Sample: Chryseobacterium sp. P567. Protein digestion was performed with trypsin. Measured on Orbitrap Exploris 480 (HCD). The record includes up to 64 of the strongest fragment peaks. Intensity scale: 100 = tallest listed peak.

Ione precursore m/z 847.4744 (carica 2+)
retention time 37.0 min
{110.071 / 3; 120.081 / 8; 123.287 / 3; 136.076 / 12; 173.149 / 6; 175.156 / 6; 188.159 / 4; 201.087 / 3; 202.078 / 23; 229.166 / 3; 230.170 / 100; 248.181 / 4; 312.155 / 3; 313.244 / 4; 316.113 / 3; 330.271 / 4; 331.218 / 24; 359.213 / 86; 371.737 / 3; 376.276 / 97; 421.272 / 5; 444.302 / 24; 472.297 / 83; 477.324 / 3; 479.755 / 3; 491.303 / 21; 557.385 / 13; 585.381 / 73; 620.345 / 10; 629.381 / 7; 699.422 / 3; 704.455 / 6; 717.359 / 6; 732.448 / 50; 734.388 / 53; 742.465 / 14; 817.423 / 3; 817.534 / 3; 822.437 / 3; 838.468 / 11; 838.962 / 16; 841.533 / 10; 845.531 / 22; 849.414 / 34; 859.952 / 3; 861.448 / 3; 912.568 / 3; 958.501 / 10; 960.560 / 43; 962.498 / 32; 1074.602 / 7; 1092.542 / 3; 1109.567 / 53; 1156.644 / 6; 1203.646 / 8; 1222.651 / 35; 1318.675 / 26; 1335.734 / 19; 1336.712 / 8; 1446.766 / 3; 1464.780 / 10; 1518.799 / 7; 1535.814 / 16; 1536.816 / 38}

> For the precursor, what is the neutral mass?
1692.934 Da; that is (m/z − 1.00728) times 2.

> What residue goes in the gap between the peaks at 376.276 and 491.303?
Subtraction gives 115.027, which matches the residue mass of aspartate (D) (115.027).

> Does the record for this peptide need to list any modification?
Yes - a TMT 6/10/11-plex tag on the N-terminus and a TMT 6/10/11-plex tag on K10.

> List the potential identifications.
(tmt)-EIIFLDNEDK(tmt) 0.99

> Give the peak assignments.
120.08 (Imm-F) | 230.17 (whole tag) | 331.22 (a1) | 359.21 (b1) | 376.28 (y1) | 444.30 (a2) | 472.30 (b2) | 491.30 (y2) | 557.39 (a3) | 585.38 (b3) | 620.35 (y3) | 704.46 (a4) | 717.36 (y4-NH3) | 732.45 (b4) | 734.39 (y4) | 817.53 (a5) | 838.47 (p-H2O 2+) | 838.96 (p-NH3 2+) | 845.53 (b5) | 849.41 (y5) | 960.56 (b6) | 962.50 (y6) | 1074.60 (b7) | 1092.54 (y7-NH3) | 1109.57 (y7) | 1203.65 (b8) | 1222.65 (y8) | 1318.68 (b9) | 1335.73 (y9)

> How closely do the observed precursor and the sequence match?
With a calculated m/z of 847.4743, the error comes to +0.1 ppm.

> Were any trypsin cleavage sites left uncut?
There are none.